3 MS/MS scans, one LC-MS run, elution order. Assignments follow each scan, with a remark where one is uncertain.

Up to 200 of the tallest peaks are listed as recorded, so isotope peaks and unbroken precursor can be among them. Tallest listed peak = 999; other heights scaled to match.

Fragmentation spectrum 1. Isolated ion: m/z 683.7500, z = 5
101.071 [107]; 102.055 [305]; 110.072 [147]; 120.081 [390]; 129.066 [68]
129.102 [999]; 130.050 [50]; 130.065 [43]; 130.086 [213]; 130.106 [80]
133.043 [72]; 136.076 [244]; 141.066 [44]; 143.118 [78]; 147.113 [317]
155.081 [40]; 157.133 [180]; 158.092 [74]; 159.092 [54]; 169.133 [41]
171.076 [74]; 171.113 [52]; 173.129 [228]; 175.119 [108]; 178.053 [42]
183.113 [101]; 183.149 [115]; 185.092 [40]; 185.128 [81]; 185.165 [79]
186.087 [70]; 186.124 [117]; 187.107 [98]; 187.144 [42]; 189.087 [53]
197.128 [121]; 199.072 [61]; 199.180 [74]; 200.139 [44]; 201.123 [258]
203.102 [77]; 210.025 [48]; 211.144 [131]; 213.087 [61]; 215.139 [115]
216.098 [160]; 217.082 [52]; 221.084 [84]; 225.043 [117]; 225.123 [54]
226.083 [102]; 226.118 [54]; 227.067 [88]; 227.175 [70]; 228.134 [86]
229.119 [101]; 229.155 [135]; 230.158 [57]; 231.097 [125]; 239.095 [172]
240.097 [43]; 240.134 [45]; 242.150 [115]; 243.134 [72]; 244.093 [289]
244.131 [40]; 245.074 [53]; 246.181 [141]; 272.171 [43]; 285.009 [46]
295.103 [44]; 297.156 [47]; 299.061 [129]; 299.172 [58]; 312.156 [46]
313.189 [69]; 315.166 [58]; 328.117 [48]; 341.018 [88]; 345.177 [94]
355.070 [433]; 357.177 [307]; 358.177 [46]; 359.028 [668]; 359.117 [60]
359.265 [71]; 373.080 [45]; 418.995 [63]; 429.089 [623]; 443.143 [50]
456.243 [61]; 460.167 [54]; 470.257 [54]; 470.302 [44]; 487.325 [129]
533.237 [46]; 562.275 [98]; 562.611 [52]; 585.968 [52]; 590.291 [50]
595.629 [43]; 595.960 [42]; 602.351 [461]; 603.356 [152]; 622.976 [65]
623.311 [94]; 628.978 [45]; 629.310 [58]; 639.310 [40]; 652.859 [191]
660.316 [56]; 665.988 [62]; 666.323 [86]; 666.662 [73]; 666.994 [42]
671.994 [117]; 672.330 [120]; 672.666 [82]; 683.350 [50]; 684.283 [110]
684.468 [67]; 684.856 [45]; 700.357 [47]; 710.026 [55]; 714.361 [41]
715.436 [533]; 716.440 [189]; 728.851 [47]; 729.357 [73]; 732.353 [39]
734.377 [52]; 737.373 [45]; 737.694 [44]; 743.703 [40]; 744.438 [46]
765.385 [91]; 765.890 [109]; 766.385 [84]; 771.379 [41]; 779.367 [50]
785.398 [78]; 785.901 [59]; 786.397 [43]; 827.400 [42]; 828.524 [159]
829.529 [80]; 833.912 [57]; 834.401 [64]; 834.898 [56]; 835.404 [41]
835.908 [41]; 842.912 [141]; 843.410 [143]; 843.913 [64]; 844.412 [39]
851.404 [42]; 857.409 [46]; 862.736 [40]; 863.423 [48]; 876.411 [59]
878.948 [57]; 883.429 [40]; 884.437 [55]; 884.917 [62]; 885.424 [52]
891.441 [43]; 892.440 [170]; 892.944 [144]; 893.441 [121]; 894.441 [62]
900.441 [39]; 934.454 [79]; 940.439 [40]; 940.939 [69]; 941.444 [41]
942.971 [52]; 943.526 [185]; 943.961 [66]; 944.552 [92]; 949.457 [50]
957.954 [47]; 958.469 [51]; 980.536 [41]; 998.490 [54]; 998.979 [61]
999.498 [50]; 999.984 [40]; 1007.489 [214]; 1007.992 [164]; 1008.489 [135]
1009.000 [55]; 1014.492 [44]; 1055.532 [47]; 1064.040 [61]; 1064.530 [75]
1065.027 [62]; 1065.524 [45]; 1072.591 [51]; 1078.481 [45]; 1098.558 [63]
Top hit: KTDKPRQEDKDDLDVTELTN(+0.98)EDLLDQLVK (0.60); KTDKPRQEDKDDLDVTELTNEDLLDQLVK via the M+1 peak (0.40)
The 1 Da shift has two readings: isotope or deamidation.
Source protein: Lamina-associated polypeptide 2, isoform alpha (TMPO, P42166)
Residues: 98-126
Taxon: Homo sapiens
Identified fragments (top candidate): 101.071 imm(Q); 102.055 imm(E); 129.102 y1-H2O+; 130.086 y1-NH3+; 147.113 y1+; 228.134 b4-H2O++; 229.155 y2-NH3+; 246.181 y2+; 345.177 b3+; 357.177 LDQ internal; 358.177 LDQ internal isotope; 359.265 y3+; 456.243 b4-NH3+; 470.302 y4-NH3+; 487.325 y4+; 562.275 b14+++; 562.611 b14+++ isotope; 602.351 y5+; 603.356 y5+ isotope; 628.978 b16+++; 629.310 b16+++ isotope; 671.994 b17+++; 672.330 b17+++ isotope; 672.666 b17+++ 2nd isotope; 715.436 y6+; 716.440 y6+ isotope; 728.851 b12++; 729.357 b12++ isotope; 785.398 b13++; 785.901 b13++ isotope; 786.397 b13++ 2nd isotope; 828.524 y7+; 829.529 y7+ isotope; 833.912 b14-H2O++; 834.401 b14-NH3++; 834.898 b14-NH3++ isotope; 835.404 b14-NH3++ 2nd isotope; 835.908 b14-NH3++ 3rd isotope; 842.912 b14++; 843.410 b14++ isotope; 843.913 b14++ 2nd isotope; 844.412 b14++ 3rd isotope; 892.440 b15++; 892.944 b15++ isotope; 893.441 b15++ 2nd isotope; 934.454 b16-NH3++; 942.971 b16++; 998.490 b17-H2O++; 998.979 b17-NH3++; 1007.489 b17++; 1007.992 b17++ isotope; 1008.489 b17++ 2nd isotope; 1064.040 b18++; 1072.591 y9+; 1098.558 b9+

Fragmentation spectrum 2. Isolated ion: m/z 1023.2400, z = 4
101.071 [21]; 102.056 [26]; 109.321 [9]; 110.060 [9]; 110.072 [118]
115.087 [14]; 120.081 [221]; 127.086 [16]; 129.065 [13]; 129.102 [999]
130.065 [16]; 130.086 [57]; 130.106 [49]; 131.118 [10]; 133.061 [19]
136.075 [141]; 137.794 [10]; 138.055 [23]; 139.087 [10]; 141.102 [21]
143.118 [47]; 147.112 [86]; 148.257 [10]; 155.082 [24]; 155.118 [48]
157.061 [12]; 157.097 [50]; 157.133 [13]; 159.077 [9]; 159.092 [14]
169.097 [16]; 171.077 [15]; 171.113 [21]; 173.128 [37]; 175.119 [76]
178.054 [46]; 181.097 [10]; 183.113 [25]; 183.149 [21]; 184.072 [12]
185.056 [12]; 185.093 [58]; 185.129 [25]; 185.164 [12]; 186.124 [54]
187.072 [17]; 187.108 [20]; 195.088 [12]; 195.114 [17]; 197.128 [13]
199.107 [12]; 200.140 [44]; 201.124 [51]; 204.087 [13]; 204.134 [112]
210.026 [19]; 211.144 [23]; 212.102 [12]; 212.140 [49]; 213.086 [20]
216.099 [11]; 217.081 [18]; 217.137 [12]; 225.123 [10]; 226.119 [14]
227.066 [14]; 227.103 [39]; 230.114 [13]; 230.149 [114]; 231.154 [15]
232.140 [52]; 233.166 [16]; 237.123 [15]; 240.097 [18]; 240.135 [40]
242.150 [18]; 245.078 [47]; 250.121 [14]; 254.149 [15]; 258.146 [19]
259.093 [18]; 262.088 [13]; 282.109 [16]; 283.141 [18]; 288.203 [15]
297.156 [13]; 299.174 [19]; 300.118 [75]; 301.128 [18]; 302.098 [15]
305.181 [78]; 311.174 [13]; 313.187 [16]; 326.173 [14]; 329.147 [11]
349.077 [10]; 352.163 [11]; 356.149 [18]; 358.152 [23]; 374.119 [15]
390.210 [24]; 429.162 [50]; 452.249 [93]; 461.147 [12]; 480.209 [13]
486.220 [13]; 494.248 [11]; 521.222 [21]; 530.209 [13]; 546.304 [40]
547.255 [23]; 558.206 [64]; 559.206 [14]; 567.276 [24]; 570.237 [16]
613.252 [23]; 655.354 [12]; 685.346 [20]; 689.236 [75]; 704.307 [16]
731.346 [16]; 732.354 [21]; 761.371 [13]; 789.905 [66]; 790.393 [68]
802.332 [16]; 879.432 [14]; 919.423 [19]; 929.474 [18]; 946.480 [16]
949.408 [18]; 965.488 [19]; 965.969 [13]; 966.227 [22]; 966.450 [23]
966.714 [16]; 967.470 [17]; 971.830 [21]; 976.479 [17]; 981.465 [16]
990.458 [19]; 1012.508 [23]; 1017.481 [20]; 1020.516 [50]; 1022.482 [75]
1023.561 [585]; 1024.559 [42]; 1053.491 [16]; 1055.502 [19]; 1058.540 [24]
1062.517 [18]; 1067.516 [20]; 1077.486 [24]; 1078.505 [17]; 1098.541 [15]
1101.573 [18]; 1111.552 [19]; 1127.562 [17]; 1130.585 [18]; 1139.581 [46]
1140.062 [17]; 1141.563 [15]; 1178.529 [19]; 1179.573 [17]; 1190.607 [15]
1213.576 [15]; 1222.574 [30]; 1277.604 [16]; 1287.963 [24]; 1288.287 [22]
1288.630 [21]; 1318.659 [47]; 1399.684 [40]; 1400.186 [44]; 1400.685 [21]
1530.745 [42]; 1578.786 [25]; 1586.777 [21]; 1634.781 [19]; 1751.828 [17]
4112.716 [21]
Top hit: TKPSDEEMLFIYGHYKQATVGDIN(+0.98)TERPGMLDFTGK (0.85)
Formula: C181H277N45O59S2
Bonds covered: 16 of 35
Source protein: Acyl-CoA-binding protein (DBI, P07108)
Residues: 18-53
Taxon: Homo sapiens
Identified fragments: 101.071 imm(Q); 102.056 imm(E); 110.072 imm(H); 120.081 imm(F); 129.102 y1-H2O+; 130.086 y1-NH3+; 130.106 y1-H2O+ isotope; 136.075 imm(Y); 147.112 y1+; 186.124 y2-H2O+; 187.108 y2-NH3+; 199.107 b4-NH3++; 204.134 y2+; 212.140 b2-H2O+; 230.149 b2+; 231.154 b2+ isotope; 240.135 TVG-H2O internal; 258.146 TVG internal; 282.109 PSD-H2O internal; 300.118 PSD internal; 305.181 y3+; 313.187 KPS internal; 358.152 YGH internal; 374.119 DEE internal; 429.162 PSDE internal; 452.249 y4+; 461.147 SDEE internal; 558.206 PSDEE internal; 559.206 PSDEE internal isotope; 567.276 y5+; 790.393 y14++; 879.432 y24+++; 965.488 y9+; 967.470 y18-H2O++; 976.479 y18++; 990.458 b26+++; 1020.516 y27+++; 1067.516 y20-NH3++; 1111.552 b19-H2O++; 1140.062 y21++; 1178.529 b10+; 1213.576 b32+++; 1318.659 y24++; 1586.777 y28++; 1751.828 y16+

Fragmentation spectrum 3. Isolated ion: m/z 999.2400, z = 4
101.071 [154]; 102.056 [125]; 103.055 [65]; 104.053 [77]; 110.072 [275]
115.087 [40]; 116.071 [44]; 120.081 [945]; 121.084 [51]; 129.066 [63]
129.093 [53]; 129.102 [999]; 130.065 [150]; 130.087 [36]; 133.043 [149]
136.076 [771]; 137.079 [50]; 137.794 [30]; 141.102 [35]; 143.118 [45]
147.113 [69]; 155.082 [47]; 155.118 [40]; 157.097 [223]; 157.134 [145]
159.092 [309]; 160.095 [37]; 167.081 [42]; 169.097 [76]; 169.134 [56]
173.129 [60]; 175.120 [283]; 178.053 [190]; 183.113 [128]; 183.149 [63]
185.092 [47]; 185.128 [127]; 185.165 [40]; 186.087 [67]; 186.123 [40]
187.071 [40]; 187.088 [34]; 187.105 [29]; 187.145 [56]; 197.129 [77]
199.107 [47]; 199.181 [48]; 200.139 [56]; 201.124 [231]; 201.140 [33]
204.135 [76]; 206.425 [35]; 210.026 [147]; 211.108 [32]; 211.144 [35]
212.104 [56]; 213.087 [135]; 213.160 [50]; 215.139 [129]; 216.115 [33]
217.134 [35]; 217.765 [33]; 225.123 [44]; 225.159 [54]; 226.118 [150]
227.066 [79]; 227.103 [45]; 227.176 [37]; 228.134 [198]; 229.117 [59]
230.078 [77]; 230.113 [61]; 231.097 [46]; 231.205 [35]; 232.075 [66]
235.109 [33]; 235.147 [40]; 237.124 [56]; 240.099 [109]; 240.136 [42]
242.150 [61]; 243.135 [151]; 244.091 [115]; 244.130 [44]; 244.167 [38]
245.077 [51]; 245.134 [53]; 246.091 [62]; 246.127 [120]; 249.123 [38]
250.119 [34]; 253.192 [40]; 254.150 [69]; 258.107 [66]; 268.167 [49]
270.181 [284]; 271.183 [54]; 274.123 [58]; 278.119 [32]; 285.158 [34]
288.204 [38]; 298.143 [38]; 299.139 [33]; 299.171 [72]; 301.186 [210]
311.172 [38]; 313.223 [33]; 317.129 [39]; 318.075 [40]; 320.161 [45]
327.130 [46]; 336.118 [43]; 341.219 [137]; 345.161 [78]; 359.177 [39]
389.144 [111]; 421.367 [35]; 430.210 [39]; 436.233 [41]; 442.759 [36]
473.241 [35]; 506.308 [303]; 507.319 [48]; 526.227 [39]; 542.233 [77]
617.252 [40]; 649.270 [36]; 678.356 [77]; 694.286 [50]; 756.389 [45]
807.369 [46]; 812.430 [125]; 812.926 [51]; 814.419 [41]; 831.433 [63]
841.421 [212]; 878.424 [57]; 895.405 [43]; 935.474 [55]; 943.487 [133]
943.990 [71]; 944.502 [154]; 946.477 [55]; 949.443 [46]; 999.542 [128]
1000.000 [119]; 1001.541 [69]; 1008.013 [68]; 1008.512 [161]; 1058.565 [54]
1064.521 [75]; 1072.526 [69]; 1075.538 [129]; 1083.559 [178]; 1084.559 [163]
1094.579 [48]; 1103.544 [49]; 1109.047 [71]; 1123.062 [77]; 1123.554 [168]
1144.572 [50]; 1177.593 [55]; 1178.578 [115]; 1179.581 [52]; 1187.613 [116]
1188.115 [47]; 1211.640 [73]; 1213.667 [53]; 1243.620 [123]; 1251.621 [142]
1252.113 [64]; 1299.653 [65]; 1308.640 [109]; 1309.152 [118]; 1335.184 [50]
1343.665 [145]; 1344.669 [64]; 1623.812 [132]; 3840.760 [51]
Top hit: GVLAC(+57.02)LDGYMN(+0.98)IALEQTEEYVNGQLKNKYGDAFIR (0.65); GVLAC(+57.02)LDGYMNIALEQTEEYVNGQLKNKYGDAFIR via the M+1 peak (0.25)
Source protein: U6 snRNA-associated Sm-like protein LSm6 (LSM6, P62312)
Residues: 32-66
Taxon: Homo sapiens
Identified fragments (top candidate): 101.071 imm(Q); 102.056 imm(E); 104.053 imm(M); 120.081 imm(F); 121.084 imm(F) isotope; 129.102 a2+; 133.043 imm(C(cam)); 136.076 imm(Y); 137.079 imm(Y) isotope; 157.097 b2+; 157.134 LA-CO internal; 175.120 y1+; 185.128 LA internal; 185.165 VL-CO internal; 186.087 GQ internal; 187.071 DA internal; 201.124 LD-CO internal; 212.104 QT-H2O internal; 213.087 TE-H2O internal; 213.160 VL internal; 215.139 LE-CO internal; 225.123 LE-H2O internal; 229.117 LD internal; 230.113 QT internal; 231.097 TE internal; 232.075 AC(+57.02) internal; 240.099 EQ-H2O internal; 242.150 QL internal; 243.135 LE internal; 244.091 GDA internal; 246.127 C(+57.02)L-CO internal; 258.107 EQ internal; 270.181 b3+; 271.183 b3+ isotope; 274.123 C(+57.02)L internal; 288.204 y2+; 299.171 GQL internal; 311.172 y5++; 313.223 a4+; 336.118 DGY internal; 341.219 b4+; 345.161 LAC(+57.02) internal; 506.308 y4+; 678.356 y6+; 812.430 y14++; 812.926 y14++ isotope; 841.421 y7+; 943.487 y16++; 943.990 y16++ isotope; 949.443 b9+; 1008.013 y17++; 1008.512 y17++ isotope; 1072.526 y18++; 1083.559 y9+; 1084.559 y9+ isotope; 1123.062 y19++; 1123.554 y19++ isotope; 1178.578 y20-NH3++; 1211.640 y10+; 1251.621 y21++; 1252.113 y21++ isotope; 1299.653 y22-NH3++; 1335.184 y23-NH3++; 1343.665 y23++

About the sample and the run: Species of origin: Homo sapiens. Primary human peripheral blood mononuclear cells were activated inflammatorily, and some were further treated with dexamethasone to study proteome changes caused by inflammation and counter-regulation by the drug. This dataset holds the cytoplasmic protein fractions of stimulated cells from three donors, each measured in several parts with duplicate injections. Sample details: material: peripheral blood mononuclear cells; treatment: inflammatory stimulation; extract: cytoplasmic protein fraction; method: Q Exactive, shotgun LC-MS/MS. The proteins were cleaved with trypsin. The spectra were recorded with HCD fragmentation.